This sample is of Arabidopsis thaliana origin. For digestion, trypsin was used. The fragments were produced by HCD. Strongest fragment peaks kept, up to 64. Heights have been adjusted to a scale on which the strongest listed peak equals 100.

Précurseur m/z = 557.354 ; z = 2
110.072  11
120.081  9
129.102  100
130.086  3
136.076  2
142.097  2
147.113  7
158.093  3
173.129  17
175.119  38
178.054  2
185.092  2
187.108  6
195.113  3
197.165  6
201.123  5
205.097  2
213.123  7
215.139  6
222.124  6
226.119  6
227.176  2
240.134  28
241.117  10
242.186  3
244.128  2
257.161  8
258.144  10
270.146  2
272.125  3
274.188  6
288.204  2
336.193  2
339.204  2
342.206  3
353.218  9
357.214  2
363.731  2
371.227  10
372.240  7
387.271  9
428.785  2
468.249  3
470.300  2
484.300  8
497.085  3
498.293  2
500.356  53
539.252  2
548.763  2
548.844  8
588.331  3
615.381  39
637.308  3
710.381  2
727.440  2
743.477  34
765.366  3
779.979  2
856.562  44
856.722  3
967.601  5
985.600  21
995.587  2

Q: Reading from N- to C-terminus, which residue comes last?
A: R, arginine.

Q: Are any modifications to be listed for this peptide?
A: None to report.

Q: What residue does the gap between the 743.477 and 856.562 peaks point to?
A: gap=113.085; residue=leucine or isoleucine (L/I); residue mass=113.084

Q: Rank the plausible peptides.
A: KEIKDILVR (firm, 99%)

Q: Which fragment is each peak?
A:
- 500.356: y4
- 856.562: y7
- 615.381: y5
- 175.119: y1
- 743.477: y6
- 240.134: b2-H2O
- 985.600: y8
- 371.227: b3
- 258.144: b2
- 241.117: b2-NH3
- 387.271: y3
- 353.218: b3-H2O
- 548.844: prec-NH3(2+)
- 484.300: y8-H2O(2+)
- 257.161: y2-NH3
- 372.240: y6(2+)
- 274.188: y2
- 967.601: y8-H2O
- 158.093: y1-NH3
- 242.186: internal-IK
- 244.128: internal-KD
- 470.300: b8(2+)
- 363.731: y6-NH3(2+)
- 227.176: internal-IL
- 428.785: y7(2+)
- 727.440: b6
- 357.214: internal-IKD

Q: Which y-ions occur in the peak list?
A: y1, y2, y3, y4, y5, y6, y7 and y8.

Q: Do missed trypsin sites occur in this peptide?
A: The enzyme failed to cut after K1 and K4, giving a count of 2.

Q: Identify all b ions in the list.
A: b2, b3, b6 and b8.